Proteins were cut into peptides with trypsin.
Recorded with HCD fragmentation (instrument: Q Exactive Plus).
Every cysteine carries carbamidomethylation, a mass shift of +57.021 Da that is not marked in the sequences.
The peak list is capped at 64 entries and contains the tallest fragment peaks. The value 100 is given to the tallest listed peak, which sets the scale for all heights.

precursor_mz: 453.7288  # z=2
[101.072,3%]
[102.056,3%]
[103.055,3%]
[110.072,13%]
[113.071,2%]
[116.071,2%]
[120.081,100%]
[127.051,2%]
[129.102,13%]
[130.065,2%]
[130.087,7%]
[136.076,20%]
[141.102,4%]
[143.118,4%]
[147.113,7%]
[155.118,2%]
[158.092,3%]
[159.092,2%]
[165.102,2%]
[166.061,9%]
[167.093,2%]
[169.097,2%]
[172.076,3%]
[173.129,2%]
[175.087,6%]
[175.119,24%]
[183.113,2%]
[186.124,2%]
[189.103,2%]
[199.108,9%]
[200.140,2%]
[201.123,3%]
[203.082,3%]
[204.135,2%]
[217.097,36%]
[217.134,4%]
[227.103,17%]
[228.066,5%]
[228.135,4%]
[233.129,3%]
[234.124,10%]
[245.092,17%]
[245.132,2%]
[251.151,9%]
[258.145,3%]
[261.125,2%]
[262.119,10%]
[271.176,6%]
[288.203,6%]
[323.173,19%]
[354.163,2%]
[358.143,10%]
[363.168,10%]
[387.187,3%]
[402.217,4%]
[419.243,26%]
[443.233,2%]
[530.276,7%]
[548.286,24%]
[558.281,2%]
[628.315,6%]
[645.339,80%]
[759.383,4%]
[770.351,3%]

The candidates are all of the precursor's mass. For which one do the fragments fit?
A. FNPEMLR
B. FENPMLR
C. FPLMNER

A: FNPEMLR. Tally of matched b and y ions: 8 for A, 4 for B and 3 for C.

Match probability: 0.99
Peak assignments: 175.119 (y1) | 288.203 (y2) | 419.243 (y3) | 548.286 (y4) | 645.339 (y5) | 323.173 (y5^2) | 759.383 (y6) | 262.119 (b2) | 158.092 (y1-NH3) | 271.176 (y2-NH3) | 402.217 (y3-NH3) | 530.276 (y4-H2O) | 628.315 (y5-NH3) | 245.092 (b2-NH3) | 234.124 (a2) | 199.108 (int PE-CO) | 227.103 (int PE) | 245.132 (int ML) | 358.143 (int PEM) | 102.056 (imm. E) | 120.081 (imm. F)